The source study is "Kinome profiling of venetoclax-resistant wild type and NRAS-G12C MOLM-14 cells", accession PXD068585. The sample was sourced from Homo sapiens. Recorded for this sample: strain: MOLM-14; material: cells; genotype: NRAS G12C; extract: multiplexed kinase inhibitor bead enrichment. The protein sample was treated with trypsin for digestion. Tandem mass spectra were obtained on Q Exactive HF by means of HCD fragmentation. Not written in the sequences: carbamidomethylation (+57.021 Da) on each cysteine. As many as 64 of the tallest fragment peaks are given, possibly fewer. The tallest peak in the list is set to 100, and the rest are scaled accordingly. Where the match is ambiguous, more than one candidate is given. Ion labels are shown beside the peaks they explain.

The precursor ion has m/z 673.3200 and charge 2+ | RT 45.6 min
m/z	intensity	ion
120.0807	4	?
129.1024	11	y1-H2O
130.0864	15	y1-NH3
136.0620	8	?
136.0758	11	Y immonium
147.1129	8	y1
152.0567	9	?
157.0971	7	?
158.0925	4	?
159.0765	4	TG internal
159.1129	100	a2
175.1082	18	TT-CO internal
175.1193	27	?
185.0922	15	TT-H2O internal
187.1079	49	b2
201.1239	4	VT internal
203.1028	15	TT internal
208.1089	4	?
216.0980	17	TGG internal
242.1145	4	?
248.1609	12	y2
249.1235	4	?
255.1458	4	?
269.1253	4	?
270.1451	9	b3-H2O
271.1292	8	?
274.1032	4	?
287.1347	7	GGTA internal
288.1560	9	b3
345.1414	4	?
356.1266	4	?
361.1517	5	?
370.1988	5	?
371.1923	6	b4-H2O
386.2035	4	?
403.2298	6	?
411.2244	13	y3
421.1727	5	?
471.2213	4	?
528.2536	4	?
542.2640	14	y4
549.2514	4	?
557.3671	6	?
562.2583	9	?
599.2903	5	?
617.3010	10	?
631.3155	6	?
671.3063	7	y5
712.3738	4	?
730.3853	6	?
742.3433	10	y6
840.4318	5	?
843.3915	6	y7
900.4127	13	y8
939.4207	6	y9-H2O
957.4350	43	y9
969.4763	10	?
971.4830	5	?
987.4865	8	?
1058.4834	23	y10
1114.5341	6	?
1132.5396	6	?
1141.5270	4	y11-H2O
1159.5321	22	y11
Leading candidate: SVTTGGTAEMYTK
Conf.: almost certain
PTMs: none
Mass error: +1.7 ppm
Explained intensity: 68%
Backbone bonds with an ion: 11 of 12
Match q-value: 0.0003
Protein: Ribosyldihydronicotinamide dehydrogenase [quinone] (NQO2, P16083)
Location: 146-158
Observed mass: 1344.625 Da
Peptide ends: one end was not made by the enzyme
Order not fixed by the main ion series: S1-V2